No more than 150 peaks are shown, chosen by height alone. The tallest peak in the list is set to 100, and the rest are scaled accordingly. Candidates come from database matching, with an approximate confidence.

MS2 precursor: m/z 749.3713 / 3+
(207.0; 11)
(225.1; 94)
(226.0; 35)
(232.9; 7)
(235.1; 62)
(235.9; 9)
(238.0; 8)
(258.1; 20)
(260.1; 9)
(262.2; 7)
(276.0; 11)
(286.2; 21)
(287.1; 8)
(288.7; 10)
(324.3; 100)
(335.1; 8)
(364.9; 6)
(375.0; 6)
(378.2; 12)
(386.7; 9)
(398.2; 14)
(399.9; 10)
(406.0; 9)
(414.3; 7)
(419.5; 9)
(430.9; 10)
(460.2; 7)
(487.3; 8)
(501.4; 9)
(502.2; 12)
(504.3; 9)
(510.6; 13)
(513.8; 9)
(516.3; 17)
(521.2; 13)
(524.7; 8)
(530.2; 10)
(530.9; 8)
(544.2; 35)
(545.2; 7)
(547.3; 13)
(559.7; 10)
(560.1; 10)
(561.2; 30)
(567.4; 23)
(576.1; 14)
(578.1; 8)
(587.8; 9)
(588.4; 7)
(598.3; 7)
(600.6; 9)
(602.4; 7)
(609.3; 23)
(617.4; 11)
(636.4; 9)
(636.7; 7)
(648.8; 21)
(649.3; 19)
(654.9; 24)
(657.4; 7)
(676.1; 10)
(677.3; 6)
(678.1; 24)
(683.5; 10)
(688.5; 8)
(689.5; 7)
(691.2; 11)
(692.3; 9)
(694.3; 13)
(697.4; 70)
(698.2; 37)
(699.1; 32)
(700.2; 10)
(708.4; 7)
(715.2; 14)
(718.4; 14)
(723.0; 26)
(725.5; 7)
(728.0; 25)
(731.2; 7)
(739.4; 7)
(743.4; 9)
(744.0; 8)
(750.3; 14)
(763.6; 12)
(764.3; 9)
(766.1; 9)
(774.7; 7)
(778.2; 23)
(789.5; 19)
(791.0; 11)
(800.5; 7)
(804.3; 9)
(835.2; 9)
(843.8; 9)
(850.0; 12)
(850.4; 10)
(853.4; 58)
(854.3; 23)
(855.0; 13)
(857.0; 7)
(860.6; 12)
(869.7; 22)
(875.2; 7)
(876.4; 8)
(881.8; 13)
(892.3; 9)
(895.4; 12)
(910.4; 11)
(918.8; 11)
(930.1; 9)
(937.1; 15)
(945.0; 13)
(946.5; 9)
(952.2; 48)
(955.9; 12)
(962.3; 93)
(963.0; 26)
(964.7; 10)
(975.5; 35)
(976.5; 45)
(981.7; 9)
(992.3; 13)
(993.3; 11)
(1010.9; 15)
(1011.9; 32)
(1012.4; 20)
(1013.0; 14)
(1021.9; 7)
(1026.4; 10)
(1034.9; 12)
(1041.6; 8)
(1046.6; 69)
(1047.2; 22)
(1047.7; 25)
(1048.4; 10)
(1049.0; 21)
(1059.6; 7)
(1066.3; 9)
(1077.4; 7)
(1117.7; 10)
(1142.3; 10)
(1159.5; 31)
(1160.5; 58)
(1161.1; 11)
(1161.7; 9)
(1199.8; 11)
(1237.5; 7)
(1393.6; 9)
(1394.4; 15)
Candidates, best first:
  SHVWVEDPHLAWIDGEVTR: secure, 99%
Calculated mass: 2245.0916 Da; Precursor error: +0.2 ppm; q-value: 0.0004; Neutral mass: 2245.092 Da; Cleavage: one end was not made by the enzyme
Fragment ions: y2 +TR (276.0); y3 +V (375.0); y4 +E (504.3); y5 +G (561.2); y6 +D (676.1); y7 +I (789.5); y8 +W (975.5); y9 +A (1046.6); y10 +L (1159.5); y11^2+ +H (648.8); y12 +P (1393.6); y12^2+ (697.4); y16^2+ (962.3); y17^2+ +V (1011.9); b2 +SH (225.1); b3 +V (324.3); b5 +WV (609.3); b7 +ED (853.4); b9^2+ +PH (544.2); b11^2+ +LA (636.4); b2-H2O (207.0); b7 13C (854.3)

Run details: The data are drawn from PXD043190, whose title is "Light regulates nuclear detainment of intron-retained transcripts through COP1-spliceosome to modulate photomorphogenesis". The material is from Arabidopsis thaliana. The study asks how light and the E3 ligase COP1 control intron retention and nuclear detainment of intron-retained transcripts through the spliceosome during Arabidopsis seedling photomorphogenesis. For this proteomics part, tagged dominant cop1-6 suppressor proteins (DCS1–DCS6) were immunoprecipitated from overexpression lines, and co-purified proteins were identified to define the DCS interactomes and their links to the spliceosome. Recorded for this sample: genotype: DCS6 overexpression (YFP tag); treatment: immunoprecipitation bait DCS6 (YFP tag). Proteins were cut into peptides with trypsin. Run on Orbitrap Fusion, fragmented with HCD. Fragment m/z values are accurate only to about 0.5.